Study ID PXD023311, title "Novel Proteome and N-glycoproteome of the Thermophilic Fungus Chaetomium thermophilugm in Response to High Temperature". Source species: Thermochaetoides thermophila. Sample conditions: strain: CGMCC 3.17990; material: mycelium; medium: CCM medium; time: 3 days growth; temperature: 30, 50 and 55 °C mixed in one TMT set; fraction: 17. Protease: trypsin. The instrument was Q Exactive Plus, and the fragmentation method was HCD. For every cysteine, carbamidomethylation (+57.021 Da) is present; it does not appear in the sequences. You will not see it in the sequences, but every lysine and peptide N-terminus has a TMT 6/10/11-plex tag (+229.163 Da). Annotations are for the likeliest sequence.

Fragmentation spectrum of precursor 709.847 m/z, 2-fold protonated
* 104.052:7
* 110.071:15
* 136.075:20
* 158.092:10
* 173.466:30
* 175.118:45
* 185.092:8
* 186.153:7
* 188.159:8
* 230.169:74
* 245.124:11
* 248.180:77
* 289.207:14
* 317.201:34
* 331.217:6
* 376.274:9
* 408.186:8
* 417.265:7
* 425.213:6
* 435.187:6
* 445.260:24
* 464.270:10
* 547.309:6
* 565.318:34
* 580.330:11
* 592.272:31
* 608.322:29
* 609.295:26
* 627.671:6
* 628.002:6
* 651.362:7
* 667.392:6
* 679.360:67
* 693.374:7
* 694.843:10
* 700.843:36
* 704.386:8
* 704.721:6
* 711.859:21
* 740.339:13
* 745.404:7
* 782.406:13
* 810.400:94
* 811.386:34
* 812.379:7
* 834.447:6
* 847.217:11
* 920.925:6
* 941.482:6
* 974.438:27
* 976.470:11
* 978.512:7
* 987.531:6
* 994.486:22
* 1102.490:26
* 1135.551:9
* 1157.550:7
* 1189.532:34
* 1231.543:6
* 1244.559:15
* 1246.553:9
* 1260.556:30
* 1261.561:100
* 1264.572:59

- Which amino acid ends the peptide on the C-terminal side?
  Arginine (R)

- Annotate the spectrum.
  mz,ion
104.052,immonium M
136.075,immonium Y
158.092,y(1)-NH3
175.118,y(1)
185.092,internal-PS
230.169,tag ion
245.124,y(2)-NH3
289.207,a(1)
317.201,b(1)
408.186,y(3)-NH3
417.265,a(2)
425.213,y(3)
435.187,internal-PSYS
445.260,b(2)
580.330,a(3)
592.272,y(5)-NH3
608.322,b(3)
609.295,y(5)
651.362,a(4)
679.360,b(4)
700.843,p-H2O^2
740.339,y(6)
782.406,a(5)
810.400,b(5)
974.438,y(8)
976.470,b(7)-H2O
994.486,b(7)
1102.490,y(9)
1157.550,b(8)

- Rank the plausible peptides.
  SQYAMPSYSR (prob. 99%)

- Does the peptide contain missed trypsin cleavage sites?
  No missed cleavages.

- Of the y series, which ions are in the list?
  y1, y3, y5, y6, y8 and y9.